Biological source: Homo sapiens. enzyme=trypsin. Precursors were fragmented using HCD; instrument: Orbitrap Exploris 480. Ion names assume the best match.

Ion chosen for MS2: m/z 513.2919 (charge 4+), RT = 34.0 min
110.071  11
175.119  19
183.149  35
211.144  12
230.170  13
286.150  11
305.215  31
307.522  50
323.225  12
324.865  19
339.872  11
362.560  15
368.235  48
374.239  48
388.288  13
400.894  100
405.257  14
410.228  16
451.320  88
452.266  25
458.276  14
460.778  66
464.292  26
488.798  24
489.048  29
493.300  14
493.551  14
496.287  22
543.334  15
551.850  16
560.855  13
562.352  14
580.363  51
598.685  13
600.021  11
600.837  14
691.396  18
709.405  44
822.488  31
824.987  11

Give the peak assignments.
451.320  y1+
580.363  y2+
709.405  y3+
822.488  y4+
410.228  b7+++
562.352  y2-H2O+
691.396  y3-H2O+
460.778  b5-H3PO4++
488.798  p-H3PO4++++
110.071  H immonium
305.215  whole tag
489.048  p-H3PO4++++ 13C

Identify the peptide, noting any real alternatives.
[TMTpro]-HRPRS[Phospho]PILEEK[TMTpro] (confident, 99%)

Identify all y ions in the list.
y1, y2, y3 and y4.